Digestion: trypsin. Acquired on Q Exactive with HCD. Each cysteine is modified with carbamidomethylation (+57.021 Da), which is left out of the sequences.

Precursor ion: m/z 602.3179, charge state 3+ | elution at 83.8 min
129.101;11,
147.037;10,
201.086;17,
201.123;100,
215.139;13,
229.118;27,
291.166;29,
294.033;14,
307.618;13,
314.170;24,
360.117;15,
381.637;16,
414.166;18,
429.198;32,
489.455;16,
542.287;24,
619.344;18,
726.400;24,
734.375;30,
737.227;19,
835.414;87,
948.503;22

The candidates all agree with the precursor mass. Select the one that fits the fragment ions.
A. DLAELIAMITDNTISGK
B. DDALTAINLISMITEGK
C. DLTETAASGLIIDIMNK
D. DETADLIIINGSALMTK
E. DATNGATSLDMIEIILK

A, DLAELIAMITDNTISGK.

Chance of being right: 99%
Interpreted peaks:
m/z 129.101: y1-H2O
m/z 201.086: AE internal
m/z 201.123: a2
m/z 215.139: IT internal
m/z 229.118: b2
m/z 291.166: y3
m/z 314.170: LAE internal
m/z 429.198: b4
m/z 542.287: b5
m/z 619.344: y6
m/z 726.400: b7
m/z 734.375: y7
m/z 835.414: y8
m/z 948.503: y9